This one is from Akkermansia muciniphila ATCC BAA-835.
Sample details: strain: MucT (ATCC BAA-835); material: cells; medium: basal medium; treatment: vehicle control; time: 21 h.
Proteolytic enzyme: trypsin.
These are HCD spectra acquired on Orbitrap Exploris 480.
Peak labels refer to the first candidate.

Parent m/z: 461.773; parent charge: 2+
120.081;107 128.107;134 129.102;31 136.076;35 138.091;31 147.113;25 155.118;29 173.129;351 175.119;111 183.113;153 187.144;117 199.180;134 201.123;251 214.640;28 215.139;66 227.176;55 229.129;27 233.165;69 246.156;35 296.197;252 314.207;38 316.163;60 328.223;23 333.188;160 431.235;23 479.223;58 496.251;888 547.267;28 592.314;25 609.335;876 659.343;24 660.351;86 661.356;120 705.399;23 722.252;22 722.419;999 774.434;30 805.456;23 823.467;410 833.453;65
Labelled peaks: 175.12 [y1 +R]; 246.16 [y2 +A]; 333.19 [y3 +S]; 496.25 [y4 +Y]; 609.34 [y5 +L]; 722.42 [y6 +L]; 823.47 [y7 +T]; 201.12 [b2 +VT]; 314.21 [b3 +L]; 229.13 [y2-NH3]; 316.16 [y3-NH3]; 479.22 [y4-NH3]; 592.31 [y5-NH3]; 705.40 [y6-NH3]; 805.46 [y7-H2O]; 183.11 [b2-H2O]; 296.20 [b3-H2O]; 173.13 [a2]; 187.14 [internal TL-CO]; 199.18 [internal LL-CO]; 215.14 [internal TL]; 227.18 [internal LL]; 328.22 [internal TLL]; 136.08 [immonium Y]
Proposed sequence: VTLLYSAR
Confidence: 0.99
Explained intensity: 86%; Backbone bonds with an ion: 7 of 7; Taxon: Akkermansia muciniphila; Observed mass: 921.531 Da